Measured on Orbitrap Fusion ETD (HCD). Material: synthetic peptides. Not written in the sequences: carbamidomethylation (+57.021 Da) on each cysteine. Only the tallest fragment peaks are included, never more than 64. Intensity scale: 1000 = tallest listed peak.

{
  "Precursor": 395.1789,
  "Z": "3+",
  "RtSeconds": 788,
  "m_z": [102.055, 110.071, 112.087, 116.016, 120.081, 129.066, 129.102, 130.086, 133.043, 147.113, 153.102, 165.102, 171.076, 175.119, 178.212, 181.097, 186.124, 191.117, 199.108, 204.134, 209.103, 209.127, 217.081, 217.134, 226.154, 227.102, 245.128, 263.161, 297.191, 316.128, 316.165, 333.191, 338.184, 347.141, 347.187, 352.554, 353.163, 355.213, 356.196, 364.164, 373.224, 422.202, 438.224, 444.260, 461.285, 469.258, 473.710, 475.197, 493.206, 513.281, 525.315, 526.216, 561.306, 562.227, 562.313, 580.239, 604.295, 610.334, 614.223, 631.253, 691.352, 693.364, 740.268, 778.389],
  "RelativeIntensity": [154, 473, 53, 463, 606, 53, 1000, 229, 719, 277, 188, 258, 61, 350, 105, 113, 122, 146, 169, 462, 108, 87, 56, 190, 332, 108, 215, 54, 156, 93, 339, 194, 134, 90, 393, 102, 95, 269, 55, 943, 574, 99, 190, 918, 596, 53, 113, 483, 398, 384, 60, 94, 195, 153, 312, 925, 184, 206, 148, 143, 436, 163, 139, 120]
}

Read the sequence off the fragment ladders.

A precursor at m/z 395.1789 with charge 3+ means a neutral mass of 1182.515 Da.

y ions, from the C-terminus, starting at water plus a proton (19.018):
y1 147.113: +128.095 = K
y2 204.134: +57.021 = G
y3 364.164: +160.030 = C(+57.02)
y4 493.206: +129.042 = E
y5 580.239: +87.033 = S
y6 740.268: +160.029 = C(+57.02)
Between the last y ion and the whole peptide (MH+): 443.25 = an unread stretch

Reading from the N-terminal end, the b series starts at a proton (1.007):
b2 226.154: +225.147 = a gap that could be K + P
b3 373.224: +147.070 = F
b4 444.260: +71.036 = A
b5 604.295: +160.035 = C(+57.02)

From these steps alone: <225.147>FACSECGK.

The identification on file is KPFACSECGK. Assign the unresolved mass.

225.147 = KP (calculated 225.148)
Its calculated mass is 1182.516 Da, and the precursor gives 1182.515.

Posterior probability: 0.99
Peak labels:
mz,ion
102.06,Imm-E
120.08,Imm-F
129.10,y1-H2O
130.09,y1-NH3
133.04,Imm-C(cam)
147.11,y1
186.12,y2-H2O
204.13,y2
209.13,b2-NH3
217.08,internal-SE
217.13,internal-PF-CO
226.15,b2
245.13,internal-PF
316.17,internal-PFA
347.14,y3-NH3
355.21,b3-H2O
356.20,b3-NH3
364.16,y3
373.22,b3
444.26,b4
475.20,y4-H2O
493.21,y4
562.23,y5-H2O
580.24,y5
604.30,b5
740.27,y6